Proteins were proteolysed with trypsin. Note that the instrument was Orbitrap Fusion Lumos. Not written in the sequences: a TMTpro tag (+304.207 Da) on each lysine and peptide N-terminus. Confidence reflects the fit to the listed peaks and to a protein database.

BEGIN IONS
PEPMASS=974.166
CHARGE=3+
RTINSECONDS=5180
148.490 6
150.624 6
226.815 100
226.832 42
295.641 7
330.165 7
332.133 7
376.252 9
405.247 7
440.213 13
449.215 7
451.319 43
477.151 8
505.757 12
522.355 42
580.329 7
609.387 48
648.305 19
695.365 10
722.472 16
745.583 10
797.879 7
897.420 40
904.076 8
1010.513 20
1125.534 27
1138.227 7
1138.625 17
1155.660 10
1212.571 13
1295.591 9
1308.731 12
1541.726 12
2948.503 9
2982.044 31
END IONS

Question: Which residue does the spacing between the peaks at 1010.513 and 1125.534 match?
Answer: The peaks are 115.021 apart, matching aspartate (D) with residue mass 115.027.

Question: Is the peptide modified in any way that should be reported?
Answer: None.

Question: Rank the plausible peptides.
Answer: AGFDSDLDSTLDAGLTDAELSAK [0.99]

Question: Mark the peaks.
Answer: 330.165 [int. TLD]; 376.252 [b1]; 451.319 [y1]; 522.355 [y2]; 609.387 [y3]; 695.365 [b4]; 722.472 [y4]; 897.420 [b6]; 1010.513 [b7]; 1125.534 [b8]; 1138.625 [y8]; 1212.571 [b9]; 1295.591 [b10-H2O]; 1308.731 [y10]; 1541.726 [b12]

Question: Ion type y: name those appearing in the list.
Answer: y1, y2, y3, y4, y8 and y10.

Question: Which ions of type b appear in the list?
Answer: b1, b4, b6, b7, b8, b9 and b12.